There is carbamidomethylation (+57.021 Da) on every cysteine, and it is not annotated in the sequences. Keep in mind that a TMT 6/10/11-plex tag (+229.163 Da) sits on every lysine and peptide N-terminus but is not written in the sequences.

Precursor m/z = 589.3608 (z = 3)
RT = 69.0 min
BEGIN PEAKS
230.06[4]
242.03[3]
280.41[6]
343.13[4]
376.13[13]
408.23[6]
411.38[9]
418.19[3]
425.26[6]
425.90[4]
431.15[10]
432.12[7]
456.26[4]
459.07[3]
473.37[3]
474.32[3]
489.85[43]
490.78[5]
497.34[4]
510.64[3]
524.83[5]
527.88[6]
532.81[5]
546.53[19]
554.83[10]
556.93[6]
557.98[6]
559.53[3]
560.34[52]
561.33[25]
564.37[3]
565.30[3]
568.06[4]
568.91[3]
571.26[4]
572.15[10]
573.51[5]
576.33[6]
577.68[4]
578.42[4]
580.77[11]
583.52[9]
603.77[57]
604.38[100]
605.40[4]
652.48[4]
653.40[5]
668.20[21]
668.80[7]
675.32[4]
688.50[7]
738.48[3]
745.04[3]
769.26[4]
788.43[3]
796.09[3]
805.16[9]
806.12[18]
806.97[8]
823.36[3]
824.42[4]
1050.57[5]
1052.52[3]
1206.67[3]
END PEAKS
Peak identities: {"y1": 376.13, "y3": 560.34, "y4": 675.32, "y5": 788.43, "b4^2": 489.85, "b5^2": 546.53, "b6": 1206.67, "b6^2": 603.77, "b7^2": 652.48, "a1": 559.53, "prec-H2O^3": 583.52, "y3 iso1": 561.33}
ID: KYVELDPSK (confident)
PTMs: only the fixed ones | Theoretical neutral mass: 1765.0594 Da | Mass error: +0.6 ppm | Intensity explained: 38% | Observed mass: 1765.061 Da

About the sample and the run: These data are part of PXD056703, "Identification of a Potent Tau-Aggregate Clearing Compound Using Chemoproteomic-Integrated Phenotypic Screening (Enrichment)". Source species: Homo sapiens. Recorded for this sample: strain: SH-SY5Y; material: cell lysate; extract: streptavidin enrichment of probe-labelled proteins. The protease here was trypsin. Mass spectrometer Orbitrap Fusion Lumos, fragmentation CID. The fragment scans are low resolution (about ±0.5 m/z).